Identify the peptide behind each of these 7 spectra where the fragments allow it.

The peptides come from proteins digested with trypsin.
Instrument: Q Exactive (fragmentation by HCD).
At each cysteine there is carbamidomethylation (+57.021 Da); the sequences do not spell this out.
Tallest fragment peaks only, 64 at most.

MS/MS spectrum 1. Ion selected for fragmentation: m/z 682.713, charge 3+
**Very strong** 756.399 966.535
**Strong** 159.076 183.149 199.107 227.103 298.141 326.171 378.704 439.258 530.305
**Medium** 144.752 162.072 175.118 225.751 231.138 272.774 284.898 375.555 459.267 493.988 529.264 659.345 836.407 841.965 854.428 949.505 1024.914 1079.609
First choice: DAGTLAPEVLLPIPEAGGVAR
Confidence: fairly high, 90%
Calculated monoisotopic mass: 2045.1157 Da
Cleavages seen: 9 of 20
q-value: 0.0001
Order taken from the database: D1-A6, P7-V9, P12-I13, G17-A20
Peak labels:
- y1, 175.118
- y5, 459.267
- y6, 530.305
- y7, 659.345
- y8, 756.399
- y8++, 378.704
- y10, 966.535
- y11, 1079.609
- b6, 529.264
- b9, 854.428
- b9-H2O, 836.407
- b10-H2O, 949.505
- a2, 159.076
- int. PE-CO, 199.107
- int. PE, 227.103
- int. APE, 298.141
- int. PEV, 326.171
- int. PEVL, 439.258

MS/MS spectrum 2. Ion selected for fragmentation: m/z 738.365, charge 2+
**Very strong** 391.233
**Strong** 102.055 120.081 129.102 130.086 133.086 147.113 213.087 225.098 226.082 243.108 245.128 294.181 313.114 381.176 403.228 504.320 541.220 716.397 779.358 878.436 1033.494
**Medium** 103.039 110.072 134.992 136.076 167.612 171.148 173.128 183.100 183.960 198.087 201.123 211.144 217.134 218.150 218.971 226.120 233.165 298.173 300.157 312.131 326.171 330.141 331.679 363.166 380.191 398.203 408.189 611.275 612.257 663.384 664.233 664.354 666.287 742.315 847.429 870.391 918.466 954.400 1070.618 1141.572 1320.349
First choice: QNSIDAMPDLPFK
Confidence: high, 99%
Calculated monoisotopic mass: 1474.7126 Da
Cleavages seen: 10 of 12
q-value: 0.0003
Order taken from the database: Q1-N2, P8-D9
Peak labels:
- y1, 147.113
- y2, 294.181
- y3, 391.233
- y4, 504.320
- y6, 716.397
- y7, 847.429
- y8, 918.466
- y9, 1033.494
- b2, 243.108
- b3, 330.141
- y1-H2O, 129.102
- y1-NH3, 130.086
- b2-H2O, 225.098
- b2-NH3, 226.082
- b3-H2O, 312.131
- b3-NH3, 313.114
- b5-NH3, 541.220
- b6-H2O, 611.275
- b6-NH3, 612.257
- b7-H2O, 742.315
- b9-H2O, 954.400
- int. SI-CO, 173.128
- int. SI, 201.123
- int. LP, 211.144
- int. PD, 213.087
- int. PF-CO, 217.134
- int. PF, 245.128
- int. IDA, 300.157
- int. PDL, 326.171
- Imm-F, 120.081

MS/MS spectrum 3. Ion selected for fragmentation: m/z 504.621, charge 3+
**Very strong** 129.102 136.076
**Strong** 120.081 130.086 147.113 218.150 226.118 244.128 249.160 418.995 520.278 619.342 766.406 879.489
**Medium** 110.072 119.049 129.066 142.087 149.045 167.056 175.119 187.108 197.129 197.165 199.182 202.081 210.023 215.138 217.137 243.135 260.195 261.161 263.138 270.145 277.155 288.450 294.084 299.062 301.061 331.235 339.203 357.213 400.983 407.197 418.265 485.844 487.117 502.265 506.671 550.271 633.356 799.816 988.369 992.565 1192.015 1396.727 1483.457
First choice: IYDKLLFNSSLAK
Confidence: high, 99%
Calculated monoisotopic mass: 1510.8395 Da
Cleavages seen: 9 of 12
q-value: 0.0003
Order taken from the database: I1-Y2, D3-K4, N8-S9
Peak labels:
- y1, 147.113
- y2, 218.150
- y3, 331.235
- y4, 418.265
- y6, 619.342
- y7, 766.406
- y8, 879.489
- y9, 992.565
- b2, 277.155
- b4, 520.278
- b5, 633.356
- y1-H2O, 129.102
- y1-NH3, 130.086
- b4-H2O, 502.265
- a2, 249.160
- int. NS, 202.081
- int. DK, 244.128
- int. LF, 261.161
- int. DKL, 357.213
- Imm-F, 120.081
- Imm-Y, 136.076

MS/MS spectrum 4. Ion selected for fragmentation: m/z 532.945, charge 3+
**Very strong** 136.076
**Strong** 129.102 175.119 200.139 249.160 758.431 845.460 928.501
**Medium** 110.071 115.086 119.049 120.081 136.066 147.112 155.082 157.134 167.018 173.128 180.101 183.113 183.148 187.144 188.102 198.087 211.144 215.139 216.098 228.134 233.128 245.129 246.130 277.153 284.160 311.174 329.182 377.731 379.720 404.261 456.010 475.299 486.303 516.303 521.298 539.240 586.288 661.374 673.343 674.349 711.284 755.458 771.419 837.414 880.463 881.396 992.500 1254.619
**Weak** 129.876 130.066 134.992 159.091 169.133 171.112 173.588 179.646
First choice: YLNTIM(+15.99)SPWATKR
Confidence: high, 99%
Calculated monoisotopic mass: 1595.8130 Da
Cleavages seen: 8 of 12
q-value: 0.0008
Order taken from the database: Y1-L2, N3-I5, T11-K12
Peak labels:
- y1, 175.119
- y3, 404.261
- y4, 475.299
- y5, 661.374
- y6, 758.431
- y6++, 379.720
- y7, 845.460
- y8, 992.500
- b2, 277.153
- y8-CH4SO, 928.501
- a2, 249.160
- int. TI-CO, 187.144
- int. NT-CO, 188.102
- int. NT-H2O, 198.087
- int. LN-CO, 200.139
- int. TI, 215.139
- int. NT, 216.098
- int. LN, 228.134
- int. LNT-H2O, 311.174
- int. LNT, 329.182
- Imm-Y, 136.076
- Imm-W, 159.091

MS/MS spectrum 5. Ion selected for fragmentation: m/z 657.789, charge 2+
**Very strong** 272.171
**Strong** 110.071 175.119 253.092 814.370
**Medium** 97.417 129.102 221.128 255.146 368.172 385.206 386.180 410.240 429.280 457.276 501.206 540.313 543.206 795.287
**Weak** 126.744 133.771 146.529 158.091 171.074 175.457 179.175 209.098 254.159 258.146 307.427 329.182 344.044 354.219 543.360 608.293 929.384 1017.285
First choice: TFHDPSQDDPR
Confidence: fairly high, 90%
Calculated monoisotopic mass: 1313.5636 Da
Cleavages seen: 4 of 10
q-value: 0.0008
Order taken from the database: T1-H3, P5-D9
Peak labels:
- y1, 175.119
- y2, 272.171
- y7, 814.370
- y8, 929.384
- b3, 386.180
- b4, 501.206
- y1-NH3, 158.091
- y2-H2O, 254.159
- y2-NH3, 255.146
- b3-H2O, 368.172
- a2, 221.128
- int. HD, 253.092
- int. PSQDD, 543.206
- Imm-H, 110.071

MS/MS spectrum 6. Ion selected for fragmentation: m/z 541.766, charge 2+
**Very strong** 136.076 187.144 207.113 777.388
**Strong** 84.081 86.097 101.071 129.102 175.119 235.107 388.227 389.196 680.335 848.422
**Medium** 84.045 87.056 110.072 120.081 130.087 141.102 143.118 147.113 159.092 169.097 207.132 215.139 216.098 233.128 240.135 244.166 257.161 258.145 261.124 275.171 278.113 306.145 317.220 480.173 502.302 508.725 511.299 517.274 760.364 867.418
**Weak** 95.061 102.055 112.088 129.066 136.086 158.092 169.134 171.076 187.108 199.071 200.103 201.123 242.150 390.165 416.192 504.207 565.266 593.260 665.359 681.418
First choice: AYAPYENVR
Confidence: high, 99%
Calculated monoisotopic mass: 1081.5193 Da
Cleavages seen: 6 of 8
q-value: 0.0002
Order taken from the database: A1-Y2, N7-V8
Peak labels:
- y1, 175.119
- y3, 388.227
- y4, 517.274
- y5, 680.335
- y6, 777.388
- y6++, 389.196
- y7, 848.422
- b2, 235.107
- b3, 306.145
- y1-NH3, 158.092
- y2-NH3, 257.161
- y6-NH3, 760.364
- a2, 207.113
- int. AP-CO, 141.102
- int. AP, 169.097
- int. PY-CO, 233.128
- int. PY, 261.124
- int. PYE, 390.165
- int. PYEN, 504.207
- Imm-E-H2O, 84.045
- Imm-N, 87.056
- Imm-E, 102.055
- Imm-R-NH3, 112.088
- Imm-Y, 136.076

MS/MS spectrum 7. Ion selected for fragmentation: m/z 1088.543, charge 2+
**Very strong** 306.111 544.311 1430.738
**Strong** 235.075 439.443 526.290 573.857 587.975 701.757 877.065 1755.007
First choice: SM(+15.99)AVAGVDPAIMGYGPVPATQK
Confidence: low, 60%
Peak labels:
- y5, 544.311
- b2, 235.075
- b3, 306.111
- y5-H2O, 526.290